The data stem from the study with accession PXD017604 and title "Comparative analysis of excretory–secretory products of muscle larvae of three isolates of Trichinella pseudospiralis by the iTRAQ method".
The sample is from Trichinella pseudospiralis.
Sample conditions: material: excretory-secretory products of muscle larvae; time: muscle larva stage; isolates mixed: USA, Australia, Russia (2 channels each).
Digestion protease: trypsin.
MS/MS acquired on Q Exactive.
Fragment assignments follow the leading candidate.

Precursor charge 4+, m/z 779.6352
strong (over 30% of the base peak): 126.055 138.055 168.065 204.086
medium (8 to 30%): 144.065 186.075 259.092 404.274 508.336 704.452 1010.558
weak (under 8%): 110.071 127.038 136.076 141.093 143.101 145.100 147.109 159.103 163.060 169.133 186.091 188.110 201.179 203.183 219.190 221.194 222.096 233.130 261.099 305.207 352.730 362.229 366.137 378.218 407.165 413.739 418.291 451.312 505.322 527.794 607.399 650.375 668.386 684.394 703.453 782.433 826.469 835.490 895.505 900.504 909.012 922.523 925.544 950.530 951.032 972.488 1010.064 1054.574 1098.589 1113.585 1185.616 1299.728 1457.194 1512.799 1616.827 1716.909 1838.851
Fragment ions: 451.312 -> y(1) +K[iTRAQ8plex] | 508.336 -> y(2) +G | 607.399 -> y(3) +V | 704.452 -> y(4) +P | 352.730 -> y(4)++ | 835.490 -> y(5) +M | 922.523 -> y(6) +S | 404.274 -> b(1) +[iTRAQ8plex]-V | 505.322 -> b(2) +T | 668.386 -> b(3) +Y | 782.433 -> b(4) +N | 895.505 -> b(5) +L | 1113.585 -> b(7) +SM | 650.375 -> b(3)-H2O | 138.055 -> HexNAc fragment | 144.065 -> HexNAc fragment | 168.065 -> HexNAc-2H2O | 186.075 -> HexNAc-H2O | 204.086 -> HexNAc | 366.137 -> HexHexNAc | 909.012 -> Y0++ | 1010.558 -> Y1++ | 136.076 -> imm(Y) | 305.207 -> cleaved tag
Call: [iTRAQ8plex]-VTYN[Glycan:HexNAc4Hex3]LSMPVGK[iTRAQ8plex]
Estimated confidence: very likely
Monoisotopic mass: 3114.5138 Da | Mass error: -0.7 ppm | Bond coverage: 10 of 10 | Precursor neutral mass: 3114.512 Da | Residues the ladder does not order: none